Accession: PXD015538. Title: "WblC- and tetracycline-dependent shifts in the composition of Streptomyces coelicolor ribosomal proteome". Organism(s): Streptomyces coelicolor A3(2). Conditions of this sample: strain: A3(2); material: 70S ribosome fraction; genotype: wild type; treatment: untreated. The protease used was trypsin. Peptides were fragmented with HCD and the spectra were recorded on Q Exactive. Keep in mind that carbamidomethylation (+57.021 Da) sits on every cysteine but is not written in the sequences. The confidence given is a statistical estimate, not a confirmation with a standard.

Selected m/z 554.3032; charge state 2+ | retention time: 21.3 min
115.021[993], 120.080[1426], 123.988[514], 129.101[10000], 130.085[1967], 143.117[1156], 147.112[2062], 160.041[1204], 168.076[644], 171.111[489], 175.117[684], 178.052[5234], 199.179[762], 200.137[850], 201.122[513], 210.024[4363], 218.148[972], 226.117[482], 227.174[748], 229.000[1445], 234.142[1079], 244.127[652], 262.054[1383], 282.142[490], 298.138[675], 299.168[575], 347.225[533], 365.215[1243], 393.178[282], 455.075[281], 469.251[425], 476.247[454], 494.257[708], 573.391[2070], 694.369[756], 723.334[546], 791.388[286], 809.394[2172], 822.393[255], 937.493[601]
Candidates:
#1 VAKDSIEFAK [very strong, 99%]
Modifications: none | Formula: C50H82N12O16 | Precursor mass error: -4.8 ppm | Share of listed intensity explained: 51% | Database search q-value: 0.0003 | Species: Streptomyces coelicolor | Measured neutral mass: 1106.592 Da | Order not shown by the fragments: V1-A2, S5-I6
Fragment ions: y1 = 147.112, y2 = 218.148, y3 = 365.215, y4 = 494.257, y6 = 694.369, y7 = 809.394, y8 = 937.493, y8²⁺ = 469.251, b2 = 171.111, y1-H2O = 129.101, y1-NH3 = 130.085, y2-H2O = 200.137, y2-NH3 = 201.122, y4-H2O = 476.247, y7-H2O = 791.388, b6-NH3²⁺ = 299.168, a2 = 143.117, F immonium = 120.080